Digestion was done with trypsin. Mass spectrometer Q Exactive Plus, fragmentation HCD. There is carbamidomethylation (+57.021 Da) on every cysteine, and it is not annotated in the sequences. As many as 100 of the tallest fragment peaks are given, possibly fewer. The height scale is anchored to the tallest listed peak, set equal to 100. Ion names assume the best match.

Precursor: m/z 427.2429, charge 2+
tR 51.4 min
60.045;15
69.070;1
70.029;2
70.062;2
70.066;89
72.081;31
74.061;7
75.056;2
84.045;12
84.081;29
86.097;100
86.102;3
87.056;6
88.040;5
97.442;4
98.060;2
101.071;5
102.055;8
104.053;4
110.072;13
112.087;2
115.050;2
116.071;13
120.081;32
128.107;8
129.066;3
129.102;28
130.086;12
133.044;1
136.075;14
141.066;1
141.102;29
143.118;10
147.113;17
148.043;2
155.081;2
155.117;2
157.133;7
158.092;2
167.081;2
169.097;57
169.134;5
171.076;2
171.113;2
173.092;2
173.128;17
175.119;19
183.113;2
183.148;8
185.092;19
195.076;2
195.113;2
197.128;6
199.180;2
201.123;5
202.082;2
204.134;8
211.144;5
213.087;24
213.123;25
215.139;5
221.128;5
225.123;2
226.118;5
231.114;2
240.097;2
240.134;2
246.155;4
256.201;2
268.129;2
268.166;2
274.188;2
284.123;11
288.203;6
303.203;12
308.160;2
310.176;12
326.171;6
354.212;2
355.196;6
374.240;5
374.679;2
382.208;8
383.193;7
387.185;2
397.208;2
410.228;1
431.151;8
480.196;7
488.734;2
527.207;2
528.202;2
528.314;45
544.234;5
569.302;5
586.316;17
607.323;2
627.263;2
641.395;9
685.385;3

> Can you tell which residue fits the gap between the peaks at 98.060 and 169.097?
Here the gap is 71.037, a match for alanine (A) with its residue mass of 71.037.

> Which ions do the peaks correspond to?
y1 = 147.113, y2 = 204.134, y3 = 303.203, y4 = 374.240, y6 = 586.316, y7 = 685.385, b1 = 98.060, b2 = 169.097, b3 = 268.166, y1-H2O = 129.102, y1-NH3 = 130.086, a2 = 141.102, internal PDA = 284.123, internal AVPD = 383.193, Imm-P = 70.066, Imm-V = 72.081, Imm-K-NH3 = 84.081, Imm-D = 88.040

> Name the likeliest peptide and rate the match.
(+26)-AAVPDAVGK (prob. 85%)

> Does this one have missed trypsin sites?
No.